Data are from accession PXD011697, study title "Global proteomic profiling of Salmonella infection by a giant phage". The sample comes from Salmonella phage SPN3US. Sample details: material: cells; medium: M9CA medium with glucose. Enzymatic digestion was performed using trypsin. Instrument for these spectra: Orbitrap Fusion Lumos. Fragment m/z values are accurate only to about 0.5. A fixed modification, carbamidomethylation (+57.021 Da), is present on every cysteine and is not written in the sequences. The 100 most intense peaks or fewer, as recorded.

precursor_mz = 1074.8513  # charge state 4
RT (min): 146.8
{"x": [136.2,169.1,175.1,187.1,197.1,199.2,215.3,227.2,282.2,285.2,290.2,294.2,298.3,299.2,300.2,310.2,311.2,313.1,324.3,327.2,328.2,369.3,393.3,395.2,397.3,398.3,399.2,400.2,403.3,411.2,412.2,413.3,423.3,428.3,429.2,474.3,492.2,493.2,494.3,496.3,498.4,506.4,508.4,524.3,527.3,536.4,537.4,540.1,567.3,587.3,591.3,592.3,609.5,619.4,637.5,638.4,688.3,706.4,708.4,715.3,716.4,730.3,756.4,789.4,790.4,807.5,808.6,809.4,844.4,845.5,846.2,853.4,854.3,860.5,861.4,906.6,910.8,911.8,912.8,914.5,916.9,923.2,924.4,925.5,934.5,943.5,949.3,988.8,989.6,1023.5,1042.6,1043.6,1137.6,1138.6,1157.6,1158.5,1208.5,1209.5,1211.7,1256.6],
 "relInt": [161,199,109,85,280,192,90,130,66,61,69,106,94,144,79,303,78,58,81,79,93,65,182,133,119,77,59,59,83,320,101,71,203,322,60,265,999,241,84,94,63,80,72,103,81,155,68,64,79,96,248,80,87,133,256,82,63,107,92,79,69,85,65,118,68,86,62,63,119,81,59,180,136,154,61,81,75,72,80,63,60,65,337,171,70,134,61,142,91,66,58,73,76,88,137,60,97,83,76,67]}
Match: ILPVLTPTVVVGTDLETLALRPDAYILTLANVAFDVPTM(+15.99)K, probability 0.90
Modifications: oxidation on M39
Formula: C198H327N45O58S
Monoisotopic mass: 4295.3742 Da
Error: +0.4 ppm
Cleavages seen: 16 of 39
Protein match: Putative endodeoxyribonuclease (SPN3US_0206, G5DEU9)
Taxon: Salmonella phage
Neutral mass: 4295.376 Da
Fragment annotation: 492.2 = y4; 924.4 = y8; 474.3 = y4-18; 637.5 = b6; 591.3 = y5; 493.2 = y4 13C; 423.3 = b4; 199.2 = a2; 853.4 = y7; 925.5 = y8 13C; 136.2 = immonium Y; 536.4 = b5; 619.4 = b6-18; 395.2 = y3; 227.2 = b2; 706.4 = y6; 294.2 = y2; 1208.5 = y11; 609.5 = a6; 807.5 = a8; 1209.5 = y11 13C; 638.4 = b6 13C; 906.6 = a9 or y16^2; 324.3 = b3; 592.3 = y5 13C; 1137.6 = y10; 508.4 = a5; 934.5 = b9; 537.4 = b5 13C; 1023.5 = y9; 688.3 = y6-18